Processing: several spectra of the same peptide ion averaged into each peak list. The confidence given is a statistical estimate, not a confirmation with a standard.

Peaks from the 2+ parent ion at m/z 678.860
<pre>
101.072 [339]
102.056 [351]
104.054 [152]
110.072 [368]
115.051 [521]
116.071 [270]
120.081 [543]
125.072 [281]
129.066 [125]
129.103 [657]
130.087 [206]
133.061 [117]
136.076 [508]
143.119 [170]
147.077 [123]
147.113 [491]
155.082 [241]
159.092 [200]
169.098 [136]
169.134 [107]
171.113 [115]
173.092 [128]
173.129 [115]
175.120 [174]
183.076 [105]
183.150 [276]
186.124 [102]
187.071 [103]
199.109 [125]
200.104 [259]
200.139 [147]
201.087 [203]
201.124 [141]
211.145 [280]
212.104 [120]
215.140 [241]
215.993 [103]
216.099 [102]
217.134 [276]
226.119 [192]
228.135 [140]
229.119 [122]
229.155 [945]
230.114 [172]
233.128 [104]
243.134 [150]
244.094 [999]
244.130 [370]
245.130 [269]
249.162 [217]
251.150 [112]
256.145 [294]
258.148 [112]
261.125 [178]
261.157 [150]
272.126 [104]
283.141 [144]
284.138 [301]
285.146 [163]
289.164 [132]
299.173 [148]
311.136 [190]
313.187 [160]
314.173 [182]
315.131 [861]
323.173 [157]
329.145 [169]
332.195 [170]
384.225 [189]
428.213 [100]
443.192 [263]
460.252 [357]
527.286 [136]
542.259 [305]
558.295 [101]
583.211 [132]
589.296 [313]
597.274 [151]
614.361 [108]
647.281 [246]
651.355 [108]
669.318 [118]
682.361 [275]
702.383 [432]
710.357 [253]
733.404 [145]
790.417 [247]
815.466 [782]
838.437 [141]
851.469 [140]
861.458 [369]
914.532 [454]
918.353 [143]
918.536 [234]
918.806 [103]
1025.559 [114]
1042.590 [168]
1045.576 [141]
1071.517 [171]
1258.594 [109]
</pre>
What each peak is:
101.072,immonium Q
102.056,immonium E
115.051,b1
129.103,y1-H2O
130.087,y1-NH3
147.113,y1
216.099,a2
244.094,b2
244.130,y2-NH3
261.157,y2
299.173,int. AQV
311.136,int. EAQ-H2O
315.131,b3
329.145,int. EAQ
332.195,y3
428.213,int. EAQV
443.192,b4
460.252,y4
542.259,b5
589.296,y5
702.383,y6
815.466,y7
914.532,y8
1042.590,y9
Top hit: (carb)-AEAQVIIEQANK, probability 0.99
Modifications: carbamylation on the N-terminus | Calculated monoisotopic mass: 1355.7045 Da | Share of listed intensity explained: 38% | Bond coverage: 11 of 11 | From protein: ATP synthase subunit b (atpF, P0ABA0) | Residues: 70-81

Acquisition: The specimen is from Escherichia coli. The fragments were produced by HCD.